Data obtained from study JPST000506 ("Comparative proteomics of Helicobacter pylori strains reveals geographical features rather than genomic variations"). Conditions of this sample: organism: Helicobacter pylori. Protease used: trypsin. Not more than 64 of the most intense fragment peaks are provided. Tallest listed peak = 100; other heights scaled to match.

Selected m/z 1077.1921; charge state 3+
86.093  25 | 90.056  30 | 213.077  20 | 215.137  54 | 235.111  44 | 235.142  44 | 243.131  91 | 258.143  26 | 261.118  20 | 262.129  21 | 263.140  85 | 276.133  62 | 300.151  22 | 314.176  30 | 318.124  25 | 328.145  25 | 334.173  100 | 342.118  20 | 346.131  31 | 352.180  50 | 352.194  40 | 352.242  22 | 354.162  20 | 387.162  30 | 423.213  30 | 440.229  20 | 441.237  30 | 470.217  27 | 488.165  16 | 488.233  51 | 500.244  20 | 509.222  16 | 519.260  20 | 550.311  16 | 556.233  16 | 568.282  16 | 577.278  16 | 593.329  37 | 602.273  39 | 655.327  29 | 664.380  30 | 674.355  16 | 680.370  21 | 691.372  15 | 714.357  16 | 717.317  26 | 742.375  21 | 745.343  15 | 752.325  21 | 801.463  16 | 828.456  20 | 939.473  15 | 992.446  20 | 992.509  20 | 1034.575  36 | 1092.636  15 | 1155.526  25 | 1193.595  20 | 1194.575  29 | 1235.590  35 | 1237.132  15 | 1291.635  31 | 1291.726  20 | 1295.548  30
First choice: LEAFGLEPYLGFLHPHLTSDFENNPDEK - probable, 90%
Mods: none | Error: +4.4 ppm | Share of listed intensity explained: 39% | Bonds covered: 7 of 27 | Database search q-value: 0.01 | Protein's organism: Helicobacter pylori
Fragment ions: [(86.093, "a(1)"), (215.137, "a(2)"), (243.131, "b(2)"), (258.143, "y(2)-H2O"), (276.133, "int. AFG"), (300.151, "int. GLE"), (314.176, "b(3)"), (334.173, "int. YLG"), (352.194, "int. HLT"), (470.217, "y(4)-H2O"), (488.233, "y(4)"), (500.244, "b(5)-H2O"), (602.273, "y(5)"), (742.375, "b(7)-H2O"), (992.446, "y(8)"), (1235.590, "y(21)^2+"), (1291.635, "y(22)-NH3^2+"), (1295.548, "y(11)")]